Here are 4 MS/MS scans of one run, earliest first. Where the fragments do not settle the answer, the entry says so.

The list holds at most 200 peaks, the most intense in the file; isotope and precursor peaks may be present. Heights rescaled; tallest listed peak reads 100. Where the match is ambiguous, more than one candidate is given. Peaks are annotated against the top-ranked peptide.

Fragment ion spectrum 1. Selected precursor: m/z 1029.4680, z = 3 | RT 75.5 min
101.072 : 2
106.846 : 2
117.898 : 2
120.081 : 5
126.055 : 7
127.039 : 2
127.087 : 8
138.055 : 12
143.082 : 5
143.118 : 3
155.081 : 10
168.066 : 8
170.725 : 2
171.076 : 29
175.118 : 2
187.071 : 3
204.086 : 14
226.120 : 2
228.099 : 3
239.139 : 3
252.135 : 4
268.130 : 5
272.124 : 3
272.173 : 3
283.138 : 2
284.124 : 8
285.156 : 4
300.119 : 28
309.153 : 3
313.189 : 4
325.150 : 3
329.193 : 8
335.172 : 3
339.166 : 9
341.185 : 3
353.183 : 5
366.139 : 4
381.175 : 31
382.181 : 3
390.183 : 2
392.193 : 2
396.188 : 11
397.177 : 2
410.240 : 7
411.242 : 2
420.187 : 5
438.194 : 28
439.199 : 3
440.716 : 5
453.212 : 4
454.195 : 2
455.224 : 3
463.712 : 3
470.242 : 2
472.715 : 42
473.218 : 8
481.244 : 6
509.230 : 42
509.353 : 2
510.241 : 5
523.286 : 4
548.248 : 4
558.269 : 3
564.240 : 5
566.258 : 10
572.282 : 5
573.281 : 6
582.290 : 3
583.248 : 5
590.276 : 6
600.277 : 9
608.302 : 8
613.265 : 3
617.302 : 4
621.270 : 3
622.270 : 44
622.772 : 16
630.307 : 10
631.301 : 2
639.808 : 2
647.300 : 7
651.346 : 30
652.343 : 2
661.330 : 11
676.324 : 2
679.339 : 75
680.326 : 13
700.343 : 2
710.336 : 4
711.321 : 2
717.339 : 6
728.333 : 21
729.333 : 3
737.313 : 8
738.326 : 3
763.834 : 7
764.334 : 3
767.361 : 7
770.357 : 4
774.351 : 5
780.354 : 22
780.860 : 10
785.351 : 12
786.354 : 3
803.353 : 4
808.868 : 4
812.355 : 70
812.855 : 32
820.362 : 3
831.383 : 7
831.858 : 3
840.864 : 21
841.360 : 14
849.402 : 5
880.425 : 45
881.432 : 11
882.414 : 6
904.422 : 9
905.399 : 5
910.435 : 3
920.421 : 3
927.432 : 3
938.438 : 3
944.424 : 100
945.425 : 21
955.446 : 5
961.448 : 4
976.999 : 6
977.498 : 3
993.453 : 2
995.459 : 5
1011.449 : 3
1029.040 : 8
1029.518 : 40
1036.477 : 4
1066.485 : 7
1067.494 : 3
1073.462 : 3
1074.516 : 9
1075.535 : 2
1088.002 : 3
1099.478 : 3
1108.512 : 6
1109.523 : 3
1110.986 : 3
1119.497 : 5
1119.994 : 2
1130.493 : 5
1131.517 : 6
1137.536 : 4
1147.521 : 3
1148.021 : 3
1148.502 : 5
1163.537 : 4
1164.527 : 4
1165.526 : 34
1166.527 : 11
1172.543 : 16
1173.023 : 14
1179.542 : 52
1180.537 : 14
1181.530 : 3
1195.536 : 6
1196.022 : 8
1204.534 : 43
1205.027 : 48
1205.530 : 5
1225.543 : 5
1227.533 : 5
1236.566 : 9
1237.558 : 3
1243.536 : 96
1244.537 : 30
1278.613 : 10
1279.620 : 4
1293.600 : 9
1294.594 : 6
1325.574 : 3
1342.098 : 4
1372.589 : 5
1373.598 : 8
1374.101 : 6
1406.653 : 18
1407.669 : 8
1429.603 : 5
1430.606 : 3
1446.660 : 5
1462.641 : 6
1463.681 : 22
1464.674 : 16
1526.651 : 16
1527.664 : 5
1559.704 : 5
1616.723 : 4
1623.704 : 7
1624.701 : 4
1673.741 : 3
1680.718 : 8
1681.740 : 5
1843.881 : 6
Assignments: {"175.118": "y1 +R", "272.173": "y2 +P", "329.193": "y3 +G", "573.281": "y5 +P(ox)M", "630.307": "y6 +G", "717.339": "y7 +S", "774.351": "y8 +G", "831.383": "y9 +G", "944.424": "y10 +P(ox)", "472.715": "y10++", "1073.462": "y11 +E", "1130.493": "y12 +G", "1243.536": "y13 +P(ox)", "622.270": "y13++", "1372.589": "y14 +E", "1429.603": "y15 +G", "1526.651": "y16 +P", "763.834": "y16++", "1623.704": "y17 +P", "812.355": "y17++", "1680.718": "y18 +G", "840.864": "y18++", "1119.497": "y23++", "1204.534": "y25++ +P(ox)G", "1373.598": "y29++", "341.185": "b4", "608.302": "b7 +PP(ox)G", "679.339": "b8 +A", "849.402": "b10 +P(ox)G", "1074.516": "b12 +PQ", "1278.613": "b14 +GF", "1406.653": "b15 +Q", "1463.681": "b16 +G", "1843.881": "b20", "613.265": "y6-NH3", "463.712": "y10-H2O++", "1225.543": "y13-H2O", "803.353": "y17-H2O++", "831.858": "y18-H2O++", "1110.986": "y23-NH3++", "1195.536": "y25-H2O++", "1196.022": "y25-NH3++", "661.330": "b8-H2O", "1446.660": "b16-NH3", "143.118": "a2", "313.189": "a4", "651.346": "a8", "127.087": "internal GP-CO", "143.082": "internal P(ox)G-CO", "155.081": "internal GP", "171.076": "internal P(ox)G", "187.071": "internal GE", "226.120": "internal PQ", "228.099": "internal P(ox)GG", "252.135": "internal GPP", "268.130": "internal P(ox)GP", "283.138": "internal GPQ", "284.124": "internal PGE", "300.119": "internal GEP(ox)", "309.153": "internal GPPG", "325.150": "internal GPP(ox)G", "339.166": "internal PP(ox)GA", "381.175": "internal P(ox)GPP(ox)", "396.188": "internal P(ox)GPQ", "453.212": "internal P(ox)GPQG", "454.195": "internal PGEP(ox)G", "558.269": "internal PQGFQ", "600.277": "internal P(ox)GPQGF", "101.072": "imm. Q", "120.081": "imm. F", "382.181": "internal P(ox)GPP(ox) isotope", "473.218": "y10++ isotope", "622.772": "y13++ isotope", "764.334": "y16++ isotope", "812.855": "y17++ isotope", "841.360": "y18++ isotope", "945.425": "y10 isotope", "1119.994": "y23++ isotope", "1205.027": "y25++ isotope", "1205.530": "y25++ 2nd isotope", "1244.537": "y13 isotope", "1279.620": "b14 isotope", "1374.101": "y29++ isotope", "1430.606": "y15 isotope", "1464.674": "b16 isotope", "1527.664": "y16 isotope", "1624.701": "y17 isotope"}
Putative peptide: GLP(ox)GPP(ox)GAP(ox)GPQGFQGPPGEP(ox)GEP(ox)GGSGP(ox)MGPR
Estimated probability: 0.55
Close rivals: GLP(ox)GP(ox)PGAP(ox)GPQGFQGPPGEP(ox)GEP(ox)GGSGPM(ox)GPR [0.15]
Measured neutral mass: 3085.382 Da

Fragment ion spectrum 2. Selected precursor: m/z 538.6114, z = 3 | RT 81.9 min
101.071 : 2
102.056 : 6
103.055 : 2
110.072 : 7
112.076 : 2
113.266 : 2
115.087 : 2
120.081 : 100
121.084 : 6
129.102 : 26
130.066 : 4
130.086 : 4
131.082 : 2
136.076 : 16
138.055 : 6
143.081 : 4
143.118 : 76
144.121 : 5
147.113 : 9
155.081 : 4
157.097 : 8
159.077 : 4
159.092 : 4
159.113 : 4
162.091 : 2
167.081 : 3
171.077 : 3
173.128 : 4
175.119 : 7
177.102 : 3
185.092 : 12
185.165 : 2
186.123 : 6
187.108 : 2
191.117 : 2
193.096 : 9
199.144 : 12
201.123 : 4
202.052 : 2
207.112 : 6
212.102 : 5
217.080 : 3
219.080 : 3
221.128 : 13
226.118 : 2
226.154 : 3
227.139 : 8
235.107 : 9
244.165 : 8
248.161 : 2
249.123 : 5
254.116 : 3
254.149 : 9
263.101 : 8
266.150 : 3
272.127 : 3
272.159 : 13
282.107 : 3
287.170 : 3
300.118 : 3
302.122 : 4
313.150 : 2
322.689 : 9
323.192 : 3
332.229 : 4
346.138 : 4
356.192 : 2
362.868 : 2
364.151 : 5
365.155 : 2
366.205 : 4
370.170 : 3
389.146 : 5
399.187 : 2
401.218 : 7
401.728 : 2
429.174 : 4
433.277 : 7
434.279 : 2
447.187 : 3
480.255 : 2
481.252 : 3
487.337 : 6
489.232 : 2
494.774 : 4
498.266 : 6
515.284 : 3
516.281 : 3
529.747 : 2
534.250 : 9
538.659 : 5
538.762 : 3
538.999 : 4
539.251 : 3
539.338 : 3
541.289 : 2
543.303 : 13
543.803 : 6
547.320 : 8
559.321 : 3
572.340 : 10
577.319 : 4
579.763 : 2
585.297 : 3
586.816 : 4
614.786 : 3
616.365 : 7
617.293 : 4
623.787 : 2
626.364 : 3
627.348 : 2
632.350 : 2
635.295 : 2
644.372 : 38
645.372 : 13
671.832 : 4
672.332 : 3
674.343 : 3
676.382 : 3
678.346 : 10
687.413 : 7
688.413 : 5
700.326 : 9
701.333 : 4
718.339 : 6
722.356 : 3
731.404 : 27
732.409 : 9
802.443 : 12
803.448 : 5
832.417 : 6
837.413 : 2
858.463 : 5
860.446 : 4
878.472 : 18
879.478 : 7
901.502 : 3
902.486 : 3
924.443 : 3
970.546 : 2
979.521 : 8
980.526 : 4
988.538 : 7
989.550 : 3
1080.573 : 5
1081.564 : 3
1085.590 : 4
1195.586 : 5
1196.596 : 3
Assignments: {"147.113": "y1 +K", "332.229": "y3 +GK", "433.277": "y4 +T", "547.320": "y5 +N", "644.372": "y6 +P", "322.689": "y6++", "731.404": "y7 +S", "366.205": "y7++", "878.472": "y8 +F", "979.521": "y9 +T", "1080.573": "y10 +T", "1195.586": "y11 +D", "671.832": "y12++ +F", "722.356": "y13++ +T", "272.159": "b2 +(cam)-LT", "534.250": "b4 +FD", "635.295": "b5 +T", "129.102": "y1-H2O", "130.086": "y1-NH3", "626.364": "y6-H2O", "627.348": "y6-NH3", "481.252": "y9-H2O++", "254.149": "b2-H2O", "401.218": "b3-H2O", "617.293": "b5-H2O", "718.339": "b6-H2O", "143.118": "a1", "244.165": "a2", "131.082": "internal TG-CO", "157.097": "internal SP-CO", "159.077": "internal TG", "167.081": "internal SP-H2O", "185.092": "internal SP", "186.123": "internal GK", "207.112": "internal FS-CO", "212.102": "internal PN", "217.080": "internal DT", "221.128": "internal TF-CO", "235.107": "internal FS", "249.123": "internal TF", "263.101": "internal FD", "287.170": "internal TGK", "313.150": "internal PNT", "346.138": "internal TFD-H2O", "364.151": "internal TFD", "370.170": "internal PNTG", "498.266": "internal PNTGK", "120.081": "imm. F", "121.084": "imm. F isotope", "144.121": "a1 isotope", "323.192": "y6++ isotope", "365.155": "internal TFD isotope", "434.279": "y4 isotope", "645.372": "y6 isotope", "672.332": "y12++ isotope", "732.409": "y7 isotope", "879.478": "y8 isotope", "980.526": "y9 isotope", "1196.596": "y11 isotope"}
Putative peptide: (cam)-LTFDTTFSPNTGKK
Estimated probability: 0.85
Explained intensity: 61%
Cleavages seen: 12 of 13
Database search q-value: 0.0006
Measured neutral mass: 1612.812 Da

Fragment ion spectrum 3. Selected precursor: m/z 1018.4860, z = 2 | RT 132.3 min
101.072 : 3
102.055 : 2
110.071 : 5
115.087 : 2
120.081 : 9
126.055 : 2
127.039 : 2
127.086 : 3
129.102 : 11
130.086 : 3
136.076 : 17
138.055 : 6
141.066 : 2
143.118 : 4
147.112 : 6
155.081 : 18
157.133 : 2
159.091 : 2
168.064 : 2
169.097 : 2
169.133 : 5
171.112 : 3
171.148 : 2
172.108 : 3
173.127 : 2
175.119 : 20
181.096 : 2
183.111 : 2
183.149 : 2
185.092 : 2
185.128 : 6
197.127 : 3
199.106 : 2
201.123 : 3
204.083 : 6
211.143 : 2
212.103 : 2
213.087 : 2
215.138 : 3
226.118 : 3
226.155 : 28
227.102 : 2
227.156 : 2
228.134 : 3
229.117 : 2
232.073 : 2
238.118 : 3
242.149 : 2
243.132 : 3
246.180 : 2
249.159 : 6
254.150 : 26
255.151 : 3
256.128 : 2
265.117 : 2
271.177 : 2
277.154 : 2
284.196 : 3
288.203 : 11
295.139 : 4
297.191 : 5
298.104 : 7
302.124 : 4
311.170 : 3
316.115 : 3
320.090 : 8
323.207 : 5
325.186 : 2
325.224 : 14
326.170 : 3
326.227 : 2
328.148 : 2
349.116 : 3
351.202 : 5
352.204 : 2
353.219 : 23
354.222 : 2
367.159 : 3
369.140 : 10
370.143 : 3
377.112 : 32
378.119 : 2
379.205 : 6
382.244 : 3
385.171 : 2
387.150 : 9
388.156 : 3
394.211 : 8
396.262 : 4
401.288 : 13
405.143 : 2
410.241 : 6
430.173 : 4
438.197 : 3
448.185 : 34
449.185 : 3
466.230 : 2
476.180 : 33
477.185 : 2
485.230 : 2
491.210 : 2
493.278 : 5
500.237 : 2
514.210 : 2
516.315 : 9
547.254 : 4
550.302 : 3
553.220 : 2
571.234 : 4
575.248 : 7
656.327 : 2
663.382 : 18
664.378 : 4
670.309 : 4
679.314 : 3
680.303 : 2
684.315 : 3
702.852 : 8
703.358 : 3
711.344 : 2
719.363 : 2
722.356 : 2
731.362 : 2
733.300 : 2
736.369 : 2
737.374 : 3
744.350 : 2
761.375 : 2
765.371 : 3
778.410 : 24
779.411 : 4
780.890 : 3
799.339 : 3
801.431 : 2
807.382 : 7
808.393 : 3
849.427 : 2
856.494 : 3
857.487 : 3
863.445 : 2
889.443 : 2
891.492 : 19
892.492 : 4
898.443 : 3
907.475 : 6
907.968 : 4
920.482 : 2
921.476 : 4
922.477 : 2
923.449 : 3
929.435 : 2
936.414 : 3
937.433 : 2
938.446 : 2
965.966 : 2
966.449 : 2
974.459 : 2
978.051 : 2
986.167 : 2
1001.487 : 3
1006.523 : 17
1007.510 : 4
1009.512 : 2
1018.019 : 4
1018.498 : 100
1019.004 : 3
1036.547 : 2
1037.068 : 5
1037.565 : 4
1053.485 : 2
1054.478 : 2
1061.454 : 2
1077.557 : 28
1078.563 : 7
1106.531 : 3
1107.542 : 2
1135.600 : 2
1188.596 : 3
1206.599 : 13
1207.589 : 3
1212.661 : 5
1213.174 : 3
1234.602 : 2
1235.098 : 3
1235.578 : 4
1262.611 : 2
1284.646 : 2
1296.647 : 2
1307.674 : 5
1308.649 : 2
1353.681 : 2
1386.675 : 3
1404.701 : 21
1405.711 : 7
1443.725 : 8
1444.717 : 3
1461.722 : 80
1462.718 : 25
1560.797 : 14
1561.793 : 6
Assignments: {"175.119": "y1 +R", "288.203": "y2 +I", "401.288": "y3 +I", "516.315": "y4 +D", "663.382": "y5 +F", "778.410": "y6 +D", "891.492": "y7 +I", "1006.523": "y8 +D", "1077.557": "y9 +A", "1206.599": "y10 +E", "1404.701": "y12 +PT", "702.852": "y12++", "1461.722": "y13 +G", "731.362": "y13++", "1560.797": "y14 +V", "907.475": "y17++ +PGV", "320.090": "b3 +C(triox)AP", "377.112": "b4 +G", "476.180": "b5 +V", "575.248": "b6 +V", "271.177": "y2-NH3", "1188.596": "y10-H2O", "722.356": "y13-H2O++", "349.116": "a4", "448.185": "a5", "547.254": "a6", "127.086": "internal PG-CO", "155.081": "internal PG", "169.097": "internal AP", "171.112": "internal PT-CO", "181.096": "internal PT-H2O", "199.106": "internal PT", "201.123": "internal DI-CO", "226.118": "internal APG", "229.117": "internal DI", "238.118": "internal GPT-H2O", "254.150": "internal PGV", "256.128": "internal GPT", "298.104": "internal EAD-H2O", "316.115": "internal EAD", "325.186": "internal APGV", "328.148": "internal PTE", "353.219": "internal PGVV", "385.171": "internal GPTE", "410.241": "internal PGVVG", "491.210": "internal DIDF", "514.210": "internal PTEAD", "102.055": "imm. E", "120.081": "imm. F", "255.151": "internal PGV isotope", "354.222": "internal PGVV isotope", "378.119": "b4 isotope", "449.185": "a5 isotope", "477.185": "b5 isotope", "703.358": "y12++ isotope", "779.411": "y6 isotope", "892.492": "y7 isotope", "907.968": "y17++ isotope", "1078.563": "y9 isotope", "1405.711": "y12 isotope", "1462.718": "y13 isotope", "1561.793": "y14 isotope"}
Putative peptide: C(triox)APGVVGPTEADIDFDIIR
Estimated probability: 0.85
Explained intensity: 52%
Cleavages seen: 16 of 18
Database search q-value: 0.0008
Measured neutral mass: 2034.957 Da

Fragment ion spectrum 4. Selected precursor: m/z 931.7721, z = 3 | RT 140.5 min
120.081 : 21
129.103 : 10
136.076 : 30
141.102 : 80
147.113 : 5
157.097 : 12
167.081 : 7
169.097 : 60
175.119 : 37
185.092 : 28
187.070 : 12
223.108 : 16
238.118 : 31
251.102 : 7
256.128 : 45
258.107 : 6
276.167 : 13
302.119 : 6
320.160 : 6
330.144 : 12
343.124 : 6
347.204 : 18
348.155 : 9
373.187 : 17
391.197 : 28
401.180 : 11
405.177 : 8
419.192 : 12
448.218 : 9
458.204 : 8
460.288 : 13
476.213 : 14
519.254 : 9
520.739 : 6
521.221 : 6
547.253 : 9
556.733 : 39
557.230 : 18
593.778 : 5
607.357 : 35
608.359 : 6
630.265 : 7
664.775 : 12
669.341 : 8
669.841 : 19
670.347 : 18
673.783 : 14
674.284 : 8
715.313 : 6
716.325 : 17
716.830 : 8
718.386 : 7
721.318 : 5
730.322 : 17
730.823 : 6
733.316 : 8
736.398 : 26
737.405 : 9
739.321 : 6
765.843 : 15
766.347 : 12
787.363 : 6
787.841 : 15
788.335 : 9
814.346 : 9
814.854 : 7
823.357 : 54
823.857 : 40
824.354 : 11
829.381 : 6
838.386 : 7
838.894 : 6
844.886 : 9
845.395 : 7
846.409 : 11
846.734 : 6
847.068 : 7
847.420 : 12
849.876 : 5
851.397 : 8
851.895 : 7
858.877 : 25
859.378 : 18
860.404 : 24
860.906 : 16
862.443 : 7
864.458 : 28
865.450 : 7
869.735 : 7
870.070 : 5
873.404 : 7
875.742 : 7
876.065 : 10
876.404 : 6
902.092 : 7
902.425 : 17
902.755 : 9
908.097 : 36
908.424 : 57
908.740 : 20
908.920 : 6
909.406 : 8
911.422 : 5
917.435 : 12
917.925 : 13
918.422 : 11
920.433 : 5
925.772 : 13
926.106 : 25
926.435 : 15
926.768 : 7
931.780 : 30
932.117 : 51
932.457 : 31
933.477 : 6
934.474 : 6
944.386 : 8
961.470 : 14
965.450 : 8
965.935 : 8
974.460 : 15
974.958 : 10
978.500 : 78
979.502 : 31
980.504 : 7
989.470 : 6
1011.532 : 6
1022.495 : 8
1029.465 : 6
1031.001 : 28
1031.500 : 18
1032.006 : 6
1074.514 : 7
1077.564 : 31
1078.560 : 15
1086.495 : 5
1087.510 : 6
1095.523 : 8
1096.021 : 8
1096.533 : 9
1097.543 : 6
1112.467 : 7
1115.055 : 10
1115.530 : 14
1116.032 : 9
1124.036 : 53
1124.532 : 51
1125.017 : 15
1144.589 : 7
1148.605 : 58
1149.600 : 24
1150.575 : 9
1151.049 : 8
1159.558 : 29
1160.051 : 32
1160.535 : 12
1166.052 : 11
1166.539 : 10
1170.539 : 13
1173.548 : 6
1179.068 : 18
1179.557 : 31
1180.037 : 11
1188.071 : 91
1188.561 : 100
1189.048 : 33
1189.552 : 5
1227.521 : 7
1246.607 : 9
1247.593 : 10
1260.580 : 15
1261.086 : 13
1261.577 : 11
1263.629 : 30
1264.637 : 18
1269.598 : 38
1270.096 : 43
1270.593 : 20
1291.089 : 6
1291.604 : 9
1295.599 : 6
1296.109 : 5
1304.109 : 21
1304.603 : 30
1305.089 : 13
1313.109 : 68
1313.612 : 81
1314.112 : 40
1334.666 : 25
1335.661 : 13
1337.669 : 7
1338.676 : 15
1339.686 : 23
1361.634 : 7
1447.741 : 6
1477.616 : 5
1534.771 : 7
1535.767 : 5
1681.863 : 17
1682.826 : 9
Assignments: {"175.119": "y1 +R", "276.167": "y2 +T", "347.204": "y3 +A", "460.288": "y4 +L", "607.357": "y5 +F", "736.398": "y6 +E", "864.458": "y7 +Q", "978.500": "y8 +N", "1077.564": "y9 +V", "1148.605": "y10 +A", "1263.629": "y11 +D", "1334.666": "y12 +A", "1447.741": "y13 +L", "1534.771": "y14 +S", "1681.863": "y15 +F", "917.925": "y16++ +D(ca)", "974.460": "y17++ +L", "1031.001": "y18++ +L", "1095.523": "y19++ +E", "1124.036": "y20++ +G", "1159.558": "y21++ +A", "1188.071": "y22++ +G", "1269.598": "y23++ +Y", "846.734": "y23+++", "1313.109": "y24++ +S", "875.742": "y24+++", "1361.634": "y25++ +P", "908.097": "y25+++", "169.097": "b2 +AP", "256.128": "b3 +S", "419.192": "b4 +Y", "476.213": "b5 +G", "547.253": "b6 +A", "733.316": "b8 +GE", "1112.467": "b11 +LLD(ca)", "718.386": "y6-H2O", "961.470": "y8-NH3", "1246.607": "y11-NH3", "909.406": "y16-NH3++", "965.450": "y17-H2O++", "1022.495": "y18-NH3++", "1115.530": "y20-NH3++", "1151.049": "y21-NH3++", "1179.068": "y22-H2O++", "1179.557": "y22-NH3++", "1260.580": "y23-H2O++", "1304.109": "y24-H2O++", "238.118": "b3-H2O", "401.180": "b4-H2O", "458.204": "b5-H2O", "141.102": "a2", "391.197": "a4", "448.218": "a5", "519.254": "a6", "925.772": "parent-H2O+++", "926.106": "parent-NH3+++", "157.097": "internal PS-CO", "167.081": "internal PS-H2O", "185.092": "internal PS", "187.070": "internal GE", "223.108": "internal SY-CO", "251.102": "internal SY", "258.107": "internal QE", "330.144": "internal PSY-H2O", "348.155": "internal PSY", "405.177": "internal QEF", "120.081": "imm. F", "136.076": "imm. Y", "608.359": "y5 isotope", "737.405": "y6 isotope", "847.068": "y23+++ isotope", "908.424": "y25+++ isotope", "918.422": "y16++ isotope", "926.435": "parent-NH3+++ isotope", "926.768": "parent-NH3+++ 2nd isotope", "974.958": "y17++ isotope", "979.502": "y8 isotope", "980.504": "y8 2nd isotope", "1031.500": "y18++ isotope", "1032.006": "y18++ 2nd isotope", "1078.560": "y9 isotope", "1096.021": "y19++ isotope", "1116.032": "y20-NH3++ isotope", "1124.532": "y20++ isotope", "1149.600": "y10 isotope", "1160.051": "y21++ isotope", "1261.086": "y23-H2O++ isotope", "1261.577": "y23-H2O++ 2nd isotope", "1264.637": "y11 isotope", "1270.096": "y23++ isotope", "1270.593": "y23++ 2nd isotope", "1304.603": "y24-H2O++ isotope", "1313.612": "y24++ isotope", "1314.112": "y24++ 2nd isotope", "1335.661": "y12 isotope", "1535.767": "y14 isotope"}
Putative peptide: APSYGAGELLDFSLADAVNQEFLATR + a calcium ion in place of two protons (+37.947 Da) (site open)
Estimated probability: 0.90
Measured neutral mass: 2792.294 Da

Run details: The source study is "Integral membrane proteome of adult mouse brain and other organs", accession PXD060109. Species of origin: Mus musculus. Sample details: genotype: wild type; material: bladder; extract: integral membrane fraction (carbonate-extracted); time: adult. The sample was digested using trypsin.